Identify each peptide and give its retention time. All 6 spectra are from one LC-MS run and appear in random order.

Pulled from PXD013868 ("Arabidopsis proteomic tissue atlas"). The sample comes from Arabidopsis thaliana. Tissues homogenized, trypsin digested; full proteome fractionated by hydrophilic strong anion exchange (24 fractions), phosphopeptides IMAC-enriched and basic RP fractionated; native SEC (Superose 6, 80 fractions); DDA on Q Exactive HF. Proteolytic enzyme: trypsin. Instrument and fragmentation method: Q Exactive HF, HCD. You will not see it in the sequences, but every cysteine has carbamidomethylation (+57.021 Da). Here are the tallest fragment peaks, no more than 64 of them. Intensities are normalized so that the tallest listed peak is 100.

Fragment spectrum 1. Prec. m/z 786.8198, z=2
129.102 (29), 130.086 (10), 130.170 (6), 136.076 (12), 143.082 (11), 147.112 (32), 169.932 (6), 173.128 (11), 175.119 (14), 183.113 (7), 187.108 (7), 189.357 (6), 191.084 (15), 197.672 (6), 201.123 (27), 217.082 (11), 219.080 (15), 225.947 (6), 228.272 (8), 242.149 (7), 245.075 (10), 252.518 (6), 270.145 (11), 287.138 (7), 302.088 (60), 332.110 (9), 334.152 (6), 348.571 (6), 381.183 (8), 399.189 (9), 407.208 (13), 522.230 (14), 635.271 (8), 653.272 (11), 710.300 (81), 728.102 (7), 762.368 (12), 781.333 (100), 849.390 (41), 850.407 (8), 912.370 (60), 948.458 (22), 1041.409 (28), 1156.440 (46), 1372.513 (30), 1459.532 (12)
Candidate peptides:
1) ISSEDEMAGMDMTR - 0.99
Annotated peaks:
a2	173.128
y1	175.119
b2-H2O	183.113
b2	201.123
internal SE	217.082
internal ED	245.075
b3-H2O	270.145
internal SED	332.110
b4-H2O	399.189
y3	407.208
y4	522.230
y5-H2O	635.271
y5	653.272
y6	710.300
y7	781.333
y8	912.370
y9	1041.409
y10	1156.440
y12	1372.513
y13	1459.532
RT (min): 61.1

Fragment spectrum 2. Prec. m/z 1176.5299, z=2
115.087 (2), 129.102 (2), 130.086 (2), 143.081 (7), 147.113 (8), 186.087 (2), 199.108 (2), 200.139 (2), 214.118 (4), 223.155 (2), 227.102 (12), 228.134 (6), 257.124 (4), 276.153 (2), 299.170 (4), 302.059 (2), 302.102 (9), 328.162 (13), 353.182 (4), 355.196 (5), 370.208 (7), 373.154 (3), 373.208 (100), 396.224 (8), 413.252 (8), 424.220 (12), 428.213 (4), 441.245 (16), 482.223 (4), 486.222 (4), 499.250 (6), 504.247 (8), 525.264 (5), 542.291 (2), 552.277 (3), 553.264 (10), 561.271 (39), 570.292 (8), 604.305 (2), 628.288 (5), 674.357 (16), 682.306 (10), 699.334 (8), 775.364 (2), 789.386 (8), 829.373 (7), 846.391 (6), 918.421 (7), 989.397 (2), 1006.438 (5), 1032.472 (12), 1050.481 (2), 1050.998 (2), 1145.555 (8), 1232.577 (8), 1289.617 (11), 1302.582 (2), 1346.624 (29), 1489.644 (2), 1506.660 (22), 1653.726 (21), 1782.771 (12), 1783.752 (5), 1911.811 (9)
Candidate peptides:
1) AAANLEEFCGGSLNEDIGMPEK - 0.99
Annotated peaks:
a2	115.087
y1-H2O	129.102
y1-NH3	130.086
b2	143.081
y1	147.113
internal AN	186.087
internal PE-CO	199.108
internal NL-CO	200.139
b3	214.118
internal PE	227.102
internal NL	228.134
internal AAN	257.124
y2	276.153
internal ANL	299.170
b4	328.162
y3-H2O	355.196
internal AANL	370.208
y3	373.208
a5	413.252
b5-NH3	424.220
internal ANLE	428.213
b5	441.245
internal NLEE	486.222
y4	504.247
a6	542.291
b6-H2O	552.277
b6-NH3	553.264
y5	561.271
b6	570.292
y6	674.357
b7-NH3	682.306
b7	699.334
y7	789.386
b8-NH3	829.373
b8	846.391
y8	918.421
b9-NH3	989.397
b9	1006.438
y9	1032.472
y10	1145.555
y11	1232.577
y12	1289.617
b13-H2O	1302.582
y13	1346.624
y14-NH3	1489.644
y14	1506.660
y15	1653.726
y16	1782.771
y17	1911.811
RT (min): 84.4

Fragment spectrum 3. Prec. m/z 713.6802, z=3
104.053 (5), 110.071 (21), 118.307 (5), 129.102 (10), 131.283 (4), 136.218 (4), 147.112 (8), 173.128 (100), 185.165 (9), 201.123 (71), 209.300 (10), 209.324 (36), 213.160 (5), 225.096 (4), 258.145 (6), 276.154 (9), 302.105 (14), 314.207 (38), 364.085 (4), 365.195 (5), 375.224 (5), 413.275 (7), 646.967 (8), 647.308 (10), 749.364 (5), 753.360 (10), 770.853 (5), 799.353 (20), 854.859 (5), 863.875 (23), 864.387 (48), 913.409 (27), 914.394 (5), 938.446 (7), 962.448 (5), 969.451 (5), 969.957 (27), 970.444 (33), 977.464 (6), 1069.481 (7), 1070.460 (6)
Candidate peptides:
1) SILVEGHSDSHIDSASEVEK - 0.99
Annotated peaks:
imm. H	110.071
y1-H2O	129.102
y1	147.112
a2	173.128
internal LV-CO	185.165
b2	201.123
internal LV	213.160
internal HS	225.096
y2-H2O	258.145
y2	276.154
b3	314.207
y3	375.224
b4	413.275
y18+++	646.967
y7	749.364
y14++	770.853
y15++	799.353
y16-H2O++	854.859
y16++	863.875
y8	864.387
y17++	913.409
b9	938.446
y18++	969.957
y9	977.464
RT (min): 47.0

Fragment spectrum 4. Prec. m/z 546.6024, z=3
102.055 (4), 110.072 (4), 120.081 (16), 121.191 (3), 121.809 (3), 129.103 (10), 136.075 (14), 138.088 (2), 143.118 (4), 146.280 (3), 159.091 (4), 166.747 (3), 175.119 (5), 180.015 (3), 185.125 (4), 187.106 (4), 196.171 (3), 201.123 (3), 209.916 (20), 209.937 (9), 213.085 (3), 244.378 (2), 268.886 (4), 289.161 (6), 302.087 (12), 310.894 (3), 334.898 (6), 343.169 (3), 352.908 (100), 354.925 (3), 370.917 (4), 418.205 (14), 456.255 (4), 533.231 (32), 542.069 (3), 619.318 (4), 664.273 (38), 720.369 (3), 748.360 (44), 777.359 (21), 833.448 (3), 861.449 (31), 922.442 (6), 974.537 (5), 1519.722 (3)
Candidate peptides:
1) ARDLYEILMDENR - 0.99
Annotated peaks:
imm. E	102.055
imm. Y	136.075
y1	175.119
y2	289.161
b3	343.169
y3	418.205
b4	456.255
y4	533.231
b5	619.318
y5	664.273
a6	720.369
b6	748.360
y6	777.359
a7	833.448
b7	861.449
b8	974.537
RT (min): 90.5

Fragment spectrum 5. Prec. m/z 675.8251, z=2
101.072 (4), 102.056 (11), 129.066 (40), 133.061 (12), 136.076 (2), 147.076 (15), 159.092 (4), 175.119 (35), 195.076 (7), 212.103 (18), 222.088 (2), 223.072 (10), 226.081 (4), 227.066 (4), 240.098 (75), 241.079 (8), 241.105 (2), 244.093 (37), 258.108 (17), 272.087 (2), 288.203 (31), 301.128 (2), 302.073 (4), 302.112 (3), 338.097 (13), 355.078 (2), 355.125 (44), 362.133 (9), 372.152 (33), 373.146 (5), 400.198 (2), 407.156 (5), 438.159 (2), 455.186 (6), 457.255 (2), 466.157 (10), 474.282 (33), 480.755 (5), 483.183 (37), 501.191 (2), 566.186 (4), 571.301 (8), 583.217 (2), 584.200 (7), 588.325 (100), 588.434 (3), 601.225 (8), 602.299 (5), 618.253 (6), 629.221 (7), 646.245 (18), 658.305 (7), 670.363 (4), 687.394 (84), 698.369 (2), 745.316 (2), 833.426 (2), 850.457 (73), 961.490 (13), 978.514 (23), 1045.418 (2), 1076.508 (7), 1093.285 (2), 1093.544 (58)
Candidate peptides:
1) EQDQYVNWLR - 0.99
Annotated peaks:
imm. Q	101.072
a1	102.056
imm. Y	136.076
imm. W	159.092
y1	175.119
b2-H2O	240.098
b2-NH3	241.079
internal QD	244.093
b2	258.108
y2	288.203
internal NW	301.128
b3-H2O	355.125
internal QDQ	372.152
internal VNW	400.198
internal DQY	407.156
y3-NH3	457.255
y3	474.282
b4-H2O	483.183
b4	501.191
y4-NH3	571.301
y4	588.325
y9-H2O++	602.299
b5-H2O	646.245
y5-NH3	670.363
y5	687.394
b6-H2O	745.316
y6-NH3	833.426
y6	850.457
y7-NH3	961.490
y7	978.514
y8-NH3	1076.508
y8	1093.544
RT (min): 78.2

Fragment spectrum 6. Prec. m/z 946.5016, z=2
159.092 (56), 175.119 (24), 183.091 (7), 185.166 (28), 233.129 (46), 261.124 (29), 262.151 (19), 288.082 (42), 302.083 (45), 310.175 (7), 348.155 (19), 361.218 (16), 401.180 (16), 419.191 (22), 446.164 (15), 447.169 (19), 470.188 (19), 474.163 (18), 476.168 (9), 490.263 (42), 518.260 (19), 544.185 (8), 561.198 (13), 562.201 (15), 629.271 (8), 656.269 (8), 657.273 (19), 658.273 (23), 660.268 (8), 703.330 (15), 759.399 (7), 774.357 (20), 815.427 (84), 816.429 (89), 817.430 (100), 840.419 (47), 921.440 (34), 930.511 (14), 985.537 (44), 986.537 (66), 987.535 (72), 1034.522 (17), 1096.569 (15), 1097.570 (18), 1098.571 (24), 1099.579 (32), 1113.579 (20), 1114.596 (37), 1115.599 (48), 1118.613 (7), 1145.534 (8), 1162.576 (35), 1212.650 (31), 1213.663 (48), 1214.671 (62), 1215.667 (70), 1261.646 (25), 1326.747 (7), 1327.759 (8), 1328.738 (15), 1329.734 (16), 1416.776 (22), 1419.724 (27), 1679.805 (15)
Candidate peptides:
1) IVPYSAVQLFAYETYK - 0.90
Annotated peaks:
a2	185.166
y2	310.175
y5	703.330
y6	774.357
y14++	840.419
y7	921.440
y8	1034.522
b10	1118.613
y9-NH3	1145.534
y9	1162.576
y10	1261.646
y12	1419.724
y14	1679.805
RT (min): 105.9